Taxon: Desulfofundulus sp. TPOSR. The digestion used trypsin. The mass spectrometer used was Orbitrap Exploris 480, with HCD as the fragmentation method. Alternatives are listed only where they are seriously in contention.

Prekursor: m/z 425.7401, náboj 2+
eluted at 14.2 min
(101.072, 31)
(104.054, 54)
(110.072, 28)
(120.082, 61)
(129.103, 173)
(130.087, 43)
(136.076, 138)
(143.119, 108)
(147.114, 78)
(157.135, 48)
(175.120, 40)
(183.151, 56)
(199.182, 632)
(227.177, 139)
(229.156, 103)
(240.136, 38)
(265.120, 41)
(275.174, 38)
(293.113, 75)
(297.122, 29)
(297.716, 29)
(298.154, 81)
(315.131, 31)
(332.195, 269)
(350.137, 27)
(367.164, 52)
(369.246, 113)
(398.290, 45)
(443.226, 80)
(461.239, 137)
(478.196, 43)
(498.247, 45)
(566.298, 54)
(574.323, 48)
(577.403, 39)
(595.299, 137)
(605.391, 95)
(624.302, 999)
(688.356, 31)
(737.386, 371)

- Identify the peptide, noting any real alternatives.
  LLYEGQK
Posterior probability: 0.99
Alternative assignments: -

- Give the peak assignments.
  101.072 -> immonium Q, 129.103 -> y1-H2O, 130.087 -> y1-NH3, 136.076 -> immonium Y, 147.114 -> y1, 199.182 -> a2, 227.177 -> b2, 265.120 -> internal YE-CO, 275.174 -> y2, 293.113 -> internal YE, 297.122 -> internal EGQ-H2O, 315.131 -> internal EGQ, 332.195 -> y3, 350.137 -> internal YEG, 443.226 -> y4-H2O, 461.239 -> y4, 478.196 -> internal YEGQ, 624.302 -> y5, 737.386 -> y6

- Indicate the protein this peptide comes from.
  AAA family ATPase (GFC01_09920, A0A6N7IRA6, Desulfofundulus thermobenzoicus), residues 63 to 69; the same sequence is also encoded elsewhere (other genes: 1).